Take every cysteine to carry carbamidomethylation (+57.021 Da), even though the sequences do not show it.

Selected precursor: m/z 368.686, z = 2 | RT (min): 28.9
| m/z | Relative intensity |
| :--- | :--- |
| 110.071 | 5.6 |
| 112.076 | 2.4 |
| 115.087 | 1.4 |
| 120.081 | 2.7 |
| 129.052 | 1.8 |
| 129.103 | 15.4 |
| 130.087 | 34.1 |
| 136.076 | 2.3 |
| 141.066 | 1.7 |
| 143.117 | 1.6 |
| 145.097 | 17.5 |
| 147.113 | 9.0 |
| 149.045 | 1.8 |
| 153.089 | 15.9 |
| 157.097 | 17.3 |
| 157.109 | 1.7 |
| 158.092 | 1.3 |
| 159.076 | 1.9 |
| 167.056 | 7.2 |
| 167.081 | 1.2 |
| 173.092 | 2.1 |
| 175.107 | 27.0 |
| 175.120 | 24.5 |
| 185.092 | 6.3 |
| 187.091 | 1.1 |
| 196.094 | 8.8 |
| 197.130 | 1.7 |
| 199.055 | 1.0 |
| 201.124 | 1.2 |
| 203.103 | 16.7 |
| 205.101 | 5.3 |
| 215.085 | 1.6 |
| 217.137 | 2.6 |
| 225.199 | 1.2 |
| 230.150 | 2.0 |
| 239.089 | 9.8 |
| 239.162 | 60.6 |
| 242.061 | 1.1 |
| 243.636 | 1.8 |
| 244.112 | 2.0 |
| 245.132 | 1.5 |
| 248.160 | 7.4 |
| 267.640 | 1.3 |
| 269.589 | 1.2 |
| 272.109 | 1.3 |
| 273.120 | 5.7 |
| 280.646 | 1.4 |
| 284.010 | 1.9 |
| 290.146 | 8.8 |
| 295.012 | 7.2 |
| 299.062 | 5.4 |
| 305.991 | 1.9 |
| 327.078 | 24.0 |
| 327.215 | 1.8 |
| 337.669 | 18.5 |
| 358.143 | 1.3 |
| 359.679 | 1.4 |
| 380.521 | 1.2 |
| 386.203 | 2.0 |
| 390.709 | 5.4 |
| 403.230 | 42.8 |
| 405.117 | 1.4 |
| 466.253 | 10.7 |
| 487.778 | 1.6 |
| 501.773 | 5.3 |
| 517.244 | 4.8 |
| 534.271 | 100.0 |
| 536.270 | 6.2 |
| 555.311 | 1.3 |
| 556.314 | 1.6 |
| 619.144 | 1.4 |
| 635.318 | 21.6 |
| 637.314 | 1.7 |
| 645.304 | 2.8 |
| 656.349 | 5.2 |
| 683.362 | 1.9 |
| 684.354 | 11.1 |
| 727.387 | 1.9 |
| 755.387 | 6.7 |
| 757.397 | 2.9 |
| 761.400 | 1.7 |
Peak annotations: 175.120 -> y(1), 290.146 -> y(2), 403.230 -> y(3), 534.271 -> y(4), 267.640 -> y(4)++, 635.318 -> y(5), 203.103 -> b(2), 157.109 -> y(1)-H2O, 158.092 -> y(1)-NH3, 273.120 -> y(2)-NH3, 386.203 -> y(3)-NH3, 517.244 -> y(4)-NH3, 185.092 -> b(2)-H2O, 175.107 -> a(2), 359.679 -> prec-H2O++, 217.137 -> int ML-CO, 245.132 -> int ML
Candidate peptides:
1. TTMLDR: 0.95
Molecular formula: C29H53N9O11S | Monoisotopic mass: 735.3585 Da | Matched intensity: 41% | Bonds covered: 5 of 5 | Measured neutral mass: 735.357 Da

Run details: The sample was prepared from Homo sapiens. Protease for the digest: trypsin. Fragmented by HCD.